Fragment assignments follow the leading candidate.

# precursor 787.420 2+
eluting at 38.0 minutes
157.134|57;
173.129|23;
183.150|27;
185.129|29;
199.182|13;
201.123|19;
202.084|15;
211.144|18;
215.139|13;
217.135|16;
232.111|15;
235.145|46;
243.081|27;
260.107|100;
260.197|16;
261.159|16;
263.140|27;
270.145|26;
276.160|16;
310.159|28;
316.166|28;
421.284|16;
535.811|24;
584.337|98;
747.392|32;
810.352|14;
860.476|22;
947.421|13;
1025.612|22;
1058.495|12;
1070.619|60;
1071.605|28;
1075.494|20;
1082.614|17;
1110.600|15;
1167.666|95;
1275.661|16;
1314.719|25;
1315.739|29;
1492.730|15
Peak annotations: 260.107 -> b2, 584.337 -> y10 2+, 1167.666 -> y10, 1070.619 -> y9, 747.392 -> y6, 183.150 -> int. PI-CO, 535.811 -> y9 2+, 860.476 -> y7, 211.144 -> int. PI, 276.160 -> y2, 421.284 -> int. PPII, 232.111 -> a2, 215.139 -> int. IT
Putative peptide: VC(+57.02)FPPIITLQEEK (0.99)
Formula: C72H116N16O21S | Intensity explained: 47% | Backbone bonds with an ion: 6 of 12 | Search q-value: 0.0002

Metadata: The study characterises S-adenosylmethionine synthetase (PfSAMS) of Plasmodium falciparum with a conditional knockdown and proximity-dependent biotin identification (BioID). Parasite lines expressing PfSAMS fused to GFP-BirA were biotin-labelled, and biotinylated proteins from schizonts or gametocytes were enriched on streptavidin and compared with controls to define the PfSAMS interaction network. The sample: organism: Plasmodium falciparum; strain: NF54; extract: streptavidin pull-down of biotinylated proteins; method: nanoLC-MS/MS Orbitrap Exploris 480 DDA positive mode. Protein cleavage by trypsin. Fragmentation was carried out by HCD.